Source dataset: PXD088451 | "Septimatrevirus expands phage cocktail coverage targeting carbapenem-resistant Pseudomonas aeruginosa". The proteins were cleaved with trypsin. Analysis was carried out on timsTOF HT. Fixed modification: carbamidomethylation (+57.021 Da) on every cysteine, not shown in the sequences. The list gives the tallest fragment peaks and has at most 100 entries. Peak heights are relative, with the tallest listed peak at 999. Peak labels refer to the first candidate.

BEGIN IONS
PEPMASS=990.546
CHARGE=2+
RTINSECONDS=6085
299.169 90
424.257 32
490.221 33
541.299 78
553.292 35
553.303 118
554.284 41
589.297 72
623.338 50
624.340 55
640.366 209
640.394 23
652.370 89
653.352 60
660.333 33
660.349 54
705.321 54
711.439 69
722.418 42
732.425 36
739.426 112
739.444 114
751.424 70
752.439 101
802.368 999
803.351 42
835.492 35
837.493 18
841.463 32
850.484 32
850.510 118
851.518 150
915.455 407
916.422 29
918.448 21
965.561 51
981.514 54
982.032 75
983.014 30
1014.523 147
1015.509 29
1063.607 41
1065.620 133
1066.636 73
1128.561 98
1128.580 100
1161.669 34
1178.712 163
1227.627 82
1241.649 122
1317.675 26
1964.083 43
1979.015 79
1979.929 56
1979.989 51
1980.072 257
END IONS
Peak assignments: -
Peptide: unknown